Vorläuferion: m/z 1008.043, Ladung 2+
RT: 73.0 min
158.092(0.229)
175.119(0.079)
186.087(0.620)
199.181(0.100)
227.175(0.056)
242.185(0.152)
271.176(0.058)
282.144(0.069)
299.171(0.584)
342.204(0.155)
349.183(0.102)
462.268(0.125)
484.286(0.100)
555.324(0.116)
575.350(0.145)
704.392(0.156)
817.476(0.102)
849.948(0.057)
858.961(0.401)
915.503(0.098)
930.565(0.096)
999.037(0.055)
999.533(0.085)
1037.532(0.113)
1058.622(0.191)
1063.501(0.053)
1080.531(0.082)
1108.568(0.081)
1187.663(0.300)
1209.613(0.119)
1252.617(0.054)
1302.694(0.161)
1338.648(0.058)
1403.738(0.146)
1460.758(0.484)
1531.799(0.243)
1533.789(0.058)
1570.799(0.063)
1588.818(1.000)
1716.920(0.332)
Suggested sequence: NAIKGAGTDEGALIEILSSR
Posterior probability: 0.99
Modified residues: none
Calculated mass: 2014.0695 Da
Intensity explained: 89%
Backbone bonds with an ion: 16 of 19
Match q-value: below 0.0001
Taxon: Dreissena polymorpha
Neutral mass: 2014.071 Da
Ions assigned: 175.119 y1, 349.183 y3, 462.268 y4, 575.350 y5, 704.392 y6, 817.476 y7, 930.565 y8, 1058.622 y10, 1187.663 y11, 1302.694 y12, 1403.738 y13, 1460.758 y14, 1531.799 y15, 1588.818 y16, 1716.920 y17, 858.961 y17 2+, 915.503 y18 2+, 186.087 b2, 299.171 b3, 484.286 b5, 555.324 b6, 1570.799 y16-H2O, 849.948 y17-H2O 2+, 282.144 b3-NH3, 158.092 a2, 271.176 a3, 999.037 precursor-H2O 2+, 999.533 precursor-NH3 2+, 199.181 int(LI-CO), 227.175 int(LI), 242.185 int(IK)

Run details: The sample material stems from Dreissena polymorpha. Proteolytic enzyme: trypsin. The instrument used was Q Exactive HF.